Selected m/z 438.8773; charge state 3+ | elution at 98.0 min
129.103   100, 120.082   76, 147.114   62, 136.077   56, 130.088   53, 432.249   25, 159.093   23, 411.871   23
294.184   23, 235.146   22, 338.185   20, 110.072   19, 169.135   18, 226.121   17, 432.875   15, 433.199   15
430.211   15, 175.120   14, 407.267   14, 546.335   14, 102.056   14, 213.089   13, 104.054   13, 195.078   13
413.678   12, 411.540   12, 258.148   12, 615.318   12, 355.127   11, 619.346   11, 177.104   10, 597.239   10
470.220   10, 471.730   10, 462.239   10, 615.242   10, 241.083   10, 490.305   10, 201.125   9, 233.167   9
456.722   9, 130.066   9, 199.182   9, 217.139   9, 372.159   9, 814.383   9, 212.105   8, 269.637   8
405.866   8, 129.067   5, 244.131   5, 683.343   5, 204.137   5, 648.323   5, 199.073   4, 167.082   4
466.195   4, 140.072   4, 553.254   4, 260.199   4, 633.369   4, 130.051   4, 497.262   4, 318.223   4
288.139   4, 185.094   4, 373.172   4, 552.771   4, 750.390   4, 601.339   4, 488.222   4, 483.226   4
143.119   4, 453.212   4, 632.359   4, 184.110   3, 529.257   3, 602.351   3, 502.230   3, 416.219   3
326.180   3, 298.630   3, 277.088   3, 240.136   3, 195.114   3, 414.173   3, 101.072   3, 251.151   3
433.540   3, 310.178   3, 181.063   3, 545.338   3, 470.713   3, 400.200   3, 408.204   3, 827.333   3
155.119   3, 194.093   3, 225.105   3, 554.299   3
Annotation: 147.114 (y1 +K) | 294.184 (y2 +F) | 407.267 (y3 +L) | 204.137 (y3^2+) | 554.299 (y4 +M(+15.99)) | 683.343 (y5 +E) | 814.383 (y6 +M) | 529.257 (y8^2+ +DK) | 129.103 (y1-18) | 130.088 (y1-17) | 490.305 (y4-64) | 619.346 (y5-64) | 750.390 (y6-64) | 497.262 (y8-64^2+) | 241.083 (b2-17) | 355.127 (b3-18) | 483.226 (b4-18) | 615.242 (b5-17) | 372.159 (b6-18^2+) | 101.072 (a1) | 432.875 (p-18^3+) | 433.199 (p-17^3+) | 373.172 (EDK internal) | 102.056 (imm(E)) | 104.054 (imm(M)) | 120.082 (imm(F))
Interpretation: QEDKMEM(+15.99)LFK (confidence 0.99)
Molecular formula: C56H91N13O19S2
Matched intensity: 44%
Organism: Homo sapiens
Neutral mass: 1313.610 Da
Residues whose order the peaks leave open: Q1-E2, D3-K4

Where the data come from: The sample material stems from Homo sapiens. Sample conditions: material: cell line. Protease used: trypsin. Fragmentation type: HCD.